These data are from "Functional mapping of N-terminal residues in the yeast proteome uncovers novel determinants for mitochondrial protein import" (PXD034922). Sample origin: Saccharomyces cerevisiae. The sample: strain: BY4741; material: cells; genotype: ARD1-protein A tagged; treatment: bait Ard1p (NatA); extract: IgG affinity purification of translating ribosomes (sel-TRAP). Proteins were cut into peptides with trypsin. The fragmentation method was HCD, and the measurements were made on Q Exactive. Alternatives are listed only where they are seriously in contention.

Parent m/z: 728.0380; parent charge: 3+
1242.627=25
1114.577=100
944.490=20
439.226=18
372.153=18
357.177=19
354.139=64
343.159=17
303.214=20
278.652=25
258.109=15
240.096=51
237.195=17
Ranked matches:
  EQNILDQVQPEIEEVDRK (90%)
Formula: C92H152N26O35
Bonds covered: 5 of 17
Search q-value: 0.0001
Species: Saccharomyces cerevisiae
Residues the ladder does not order: E1-Q2, I4-V8, P10-D16, R17-K18
Ions assigned: 303.214 [y2+]; 1114.577 [y9+]; 1242.627 [y10+]; 258.109 [b2+]; 372.153 [b3+]; 240.096 [b2-H2O+]; 354.139 [b3-H2O+]; 357.177 [internal LDQ]